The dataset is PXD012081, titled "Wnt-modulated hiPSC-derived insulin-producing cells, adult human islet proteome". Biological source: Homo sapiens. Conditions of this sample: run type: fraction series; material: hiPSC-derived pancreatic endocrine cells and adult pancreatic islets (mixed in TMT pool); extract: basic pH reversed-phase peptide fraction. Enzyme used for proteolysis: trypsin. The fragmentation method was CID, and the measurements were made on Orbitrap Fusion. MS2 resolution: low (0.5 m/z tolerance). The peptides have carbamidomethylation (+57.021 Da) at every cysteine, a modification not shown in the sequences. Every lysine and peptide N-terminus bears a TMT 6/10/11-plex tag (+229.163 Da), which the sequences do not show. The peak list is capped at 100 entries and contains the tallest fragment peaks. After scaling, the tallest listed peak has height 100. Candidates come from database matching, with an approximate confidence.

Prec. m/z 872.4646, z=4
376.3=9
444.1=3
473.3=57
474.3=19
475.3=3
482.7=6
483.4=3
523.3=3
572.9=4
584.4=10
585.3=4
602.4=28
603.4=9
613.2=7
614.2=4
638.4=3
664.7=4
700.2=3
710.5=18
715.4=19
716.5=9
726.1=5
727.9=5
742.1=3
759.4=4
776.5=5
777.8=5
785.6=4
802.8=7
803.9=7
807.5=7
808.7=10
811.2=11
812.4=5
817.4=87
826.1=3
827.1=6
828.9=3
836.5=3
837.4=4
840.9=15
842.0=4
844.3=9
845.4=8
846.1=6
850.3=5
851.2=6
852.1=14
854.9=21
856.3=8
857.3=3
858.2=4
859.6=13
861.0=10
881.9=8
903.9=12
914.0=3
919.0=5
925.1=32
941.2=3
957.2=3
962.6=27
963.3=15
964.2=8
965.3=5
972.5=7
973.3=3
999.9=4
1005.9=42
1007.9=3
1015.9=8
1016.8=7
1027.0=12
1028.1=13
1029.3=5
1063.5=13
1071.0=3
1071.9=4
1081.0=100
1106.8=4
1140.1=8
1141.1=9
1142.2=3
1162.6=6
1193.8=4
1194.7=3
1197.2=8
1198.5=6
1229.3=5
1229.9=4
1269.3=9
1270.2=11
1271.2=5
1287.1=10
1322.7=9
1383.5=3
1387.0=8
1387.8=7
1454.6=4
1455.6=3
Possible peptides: {"VDSETNIEASKLPTSEPEADAEIEPK": "99%"}
Modified residues: only the fixed ones
Elemental formula: C142[13C]12H251N32[15N]3O55
Calculated monoisotopic mass: 3485.8233 Da
Share of listed intensity explained: 41%
Cleavages seen: 13 of 25
Organism: Homo sapiens
Order not shown by the fragments: V1-D2, S3-S10, L12-T14, S15-E16, P17-E18
Identified fragments: {"376.3": "y1 +K", "473.3": "y2 +P", "602.4": "y3 +E", "715.4": "y4 +I", "844.3": "y5 +E", "1106.8": "y16++", "444.1": "b2 +VD", "817.4": "b11++", "972.5": "b14++ +LPT", "1081.0": "b16++ +SE", "1193.8": "b18++ +PE", "1229.3": "b19++ +A", "1287.1": "b20++ +D", "1322.7": "b21++ +A", "1387.0": "b22++ +E", "584.4": "y3-H2O", "1141.1": "y17-H2O++", "474.3": "y2 13C", "603.4": "y3 13C", "716.5": "y4 13C"}